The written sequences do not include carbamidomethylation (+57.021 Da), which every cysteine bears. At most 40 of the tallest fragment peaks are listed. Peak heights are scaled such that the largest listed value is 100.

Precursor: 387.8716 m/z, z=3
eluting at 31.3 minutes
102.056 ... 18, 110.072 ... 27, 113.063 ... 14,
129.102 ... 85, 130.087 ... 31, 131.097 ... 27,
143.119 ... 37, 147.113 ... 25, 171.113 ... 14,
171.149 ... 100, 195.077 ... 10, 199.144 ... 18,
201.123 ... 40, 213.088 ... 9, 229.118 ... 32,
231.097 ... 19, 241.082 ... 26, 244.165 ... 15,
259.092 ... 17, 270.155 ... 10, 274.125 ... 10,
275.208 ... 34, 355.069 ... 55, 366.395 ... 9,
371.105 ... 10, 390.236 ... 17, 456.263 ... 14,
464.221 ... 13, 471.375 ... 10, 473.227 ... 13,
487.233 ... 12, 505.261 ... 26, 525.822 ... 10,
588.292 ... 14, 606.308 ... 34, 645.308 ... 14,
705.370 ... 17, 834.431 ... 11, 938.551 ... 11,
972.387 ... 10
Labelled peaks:
Imm-E: 102.056
y(1)-H2O: 129.102
y(1)-NH3: 130.087
y(1): 147.113
a(2): 171.149
b(2): 199.144
y(2): 275.208
y(3): 390.236
y(8)-H2O^2: 473.227
y(4): 505.261
y(5)-H2O: 588.292
y(5): 606.308
y(6): 705.370
y(7): 834.431
Candidates, best first:
1. VVEEVTDDKK, probability 0.99
PTMs: none
Chemical formula: C49H84N12O20
Error: +0.4 ppm
Share of listed intensity explained: 48%
Bonds covered: 8 of 9
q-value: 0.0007
Protein match: peptidylprolyl isomerase (LOC112296124, A0A7I4BKQ2)
Residues: 295-304
Protein's organism: Physcomitrium patens
Neutral mass: 1160.593 Da
Order not shown by the fragments: none

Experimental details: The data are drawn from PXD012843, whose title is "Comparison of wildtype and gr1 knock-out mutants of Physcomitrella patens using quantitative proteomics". Sample species: Physcomitrium patens. Protein cleavage by trypsin. Instrument = Q Exactive; fragmentation = HCD.